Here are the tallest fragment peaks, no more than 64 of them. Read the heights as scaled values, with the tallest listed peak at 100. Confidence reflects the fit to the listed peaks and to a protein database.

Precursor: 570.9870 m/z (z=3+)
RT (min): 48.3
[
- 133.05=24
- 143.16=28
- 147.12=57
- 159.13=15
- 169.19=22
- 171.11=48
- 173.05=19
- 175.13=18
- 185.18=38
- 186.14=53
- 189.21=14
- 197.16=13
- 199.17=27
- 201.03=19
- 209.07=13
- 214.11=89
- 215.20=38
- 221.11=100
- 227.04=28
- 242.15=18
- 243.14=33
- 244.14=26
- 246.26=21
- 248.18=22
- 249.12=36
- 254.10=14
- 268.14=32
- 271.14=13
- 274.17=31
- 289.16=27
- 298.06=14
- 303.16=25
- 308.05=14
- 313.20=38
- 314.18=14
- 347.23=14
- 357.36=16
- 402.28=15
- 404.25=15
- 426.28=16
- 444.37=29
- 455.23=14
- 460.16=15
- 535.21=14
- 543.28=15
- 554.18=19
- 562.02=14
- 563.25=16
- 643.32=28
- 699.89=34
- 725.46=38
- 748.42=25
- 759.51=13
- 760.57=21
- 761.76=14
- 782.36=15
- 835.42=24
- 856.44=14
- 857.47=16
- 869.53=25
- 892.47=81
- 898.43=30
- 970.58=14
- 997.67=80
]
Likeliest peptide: [Formyl]-GQVLC[Carbamidomethyl]KPNTIKPVTK
Confidence: fairly high, 90%
Monoisotopic mass: 1709.9498 Da; Error: -6.2 ppm; Bonds covered: 9 of 14; Protein's organism: Prymnesium parvum
Assignments: [(147.12, "y1"), (186.14, "a2"), (214.11, "b2"), (248.18, "y2"), (313.20, "b3"), (347.23, "y3"), (426.28, "b4"), (444.37, "y4"), (563.25, "y10++"), (643.32, "y11++"), (699.89, "y12++"), (997.67, "y9")]

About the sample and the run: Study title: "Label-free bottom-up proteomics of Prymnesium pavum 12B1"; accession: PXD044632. Sampled organism(s): Prymnesium parvum. The sample: strain: 12B1; material: lyophilized cell pellet; extract: tryptic peptides (urea/SDS lysate). The proteins underwent trypsin digestion. The spectra come from Orbitrap Fusion, and fragmentation was by HCD. MS2 resolution: low (0.5 m/z tolerance).